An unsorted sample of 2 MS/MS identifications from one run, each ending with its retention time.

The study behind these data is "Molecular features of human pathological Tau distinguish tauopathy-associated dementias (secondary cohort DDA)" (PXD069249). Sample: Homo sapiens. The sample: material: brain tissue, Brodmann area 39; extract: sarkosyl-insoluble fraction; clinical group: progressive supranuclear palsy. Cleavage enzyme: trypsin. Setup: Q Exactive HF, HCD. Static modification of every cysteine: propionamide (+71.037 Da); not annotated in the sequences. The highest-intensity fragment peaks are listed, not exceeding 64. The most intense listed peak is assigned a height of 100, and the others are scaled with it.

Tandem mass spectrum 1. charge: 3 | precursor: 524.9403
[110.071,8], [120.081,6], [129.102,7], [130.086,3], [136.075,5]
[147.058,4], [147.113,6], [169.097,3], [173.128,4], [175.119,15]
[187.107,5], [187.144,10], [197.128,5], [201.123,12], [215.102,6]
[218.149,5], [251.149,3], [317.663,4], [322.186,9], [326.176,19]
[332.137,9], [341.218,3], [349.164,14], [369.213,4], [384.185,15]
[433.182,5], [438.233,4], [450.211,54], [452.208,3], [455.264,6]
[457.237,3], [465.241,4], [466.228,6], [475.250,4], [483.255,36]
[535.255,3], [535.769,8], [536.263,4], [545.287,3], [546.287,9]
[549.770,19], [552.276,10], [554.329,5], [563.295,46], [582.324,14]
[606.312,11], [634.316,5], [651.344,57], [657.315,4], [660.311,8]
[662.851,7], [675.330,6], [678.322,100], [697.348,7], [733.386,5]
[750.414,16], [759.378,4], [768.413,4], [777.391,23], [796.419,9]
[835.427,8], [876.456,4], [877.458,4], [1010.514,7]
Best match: VPTANVS[Formyl]VVDLTCR
P(correct): 0.90
Ions assigned:
ion	m/z
y1	175.12
internal VS[Formyl]-CO	187.11
b2	197.13
internal VS[Formyl]	215.10
y2-NH3	332.14
a4	341.22
y2	349.16
b4	369.21
internal PTAN	384.19
y3-NH3	433.18
y3	450.21
b5-H2O	465.24
b5-NH3	466.23
b5	483.26
y4-H2O	545.29
a6	554.33
y4	563.30
b6	582.32
y5-H2O	660.31
y5	678.32
b7	697.35
y6-H2O	759.38
y6	777.39
b8	796.42
y7	876.46
y7 M+1	877.46
b10	1010.51
tR = 44.7 min

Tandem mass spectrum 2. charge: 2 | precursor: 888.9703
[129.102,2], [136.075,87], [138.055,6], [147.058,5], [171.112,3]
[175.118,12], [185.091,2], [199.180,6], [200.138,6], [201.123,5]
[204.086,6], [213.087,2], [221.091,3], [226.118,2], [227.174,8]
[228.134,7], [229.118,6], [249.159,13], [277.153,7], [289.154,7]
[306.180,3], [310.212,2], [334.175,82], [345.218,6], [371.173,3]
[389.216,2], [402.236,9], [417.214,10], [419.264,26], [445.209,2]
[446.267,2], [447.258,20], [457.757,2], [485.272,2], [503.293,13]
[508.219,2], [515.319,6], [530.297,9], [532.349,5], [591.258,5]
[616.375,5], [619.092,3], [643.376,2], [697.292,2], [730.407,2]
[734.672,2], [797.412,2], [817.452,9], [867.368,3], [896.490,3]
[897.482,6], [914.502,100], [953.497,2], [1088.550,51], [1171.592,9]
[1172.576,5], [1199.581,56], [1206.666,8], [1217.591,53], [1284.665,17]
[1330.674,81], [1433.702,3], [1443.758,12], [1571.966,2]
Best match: LGYILT[Formyl]CPSNLGTGLR
P(correct): 0.90
Ions assigned:
ion	m/z
Y immonium	136.08
b2	171.11
y1	175.12
internal PS	185.09
internal IL-CO	199.18
internal NL-CO	200.14
internal GY	221.09
internal IL	227.17
internal NL	228.13
internal YI-CO	249.16
internal YI	277.15
a3	306.18
b3	334.18
a4	419.26
y4	446.27
b4	447.26
y9 2+	457.76
y5	503.29
y6	616.38
y8	817.45
y9-H2O	896.49
y9-NH3	897.48
y9	914.50
y10	1088.55
y11-H2O	1199.58
y11	1217.59
y12	1330.67
y13	1443.76
tR = 69.1 min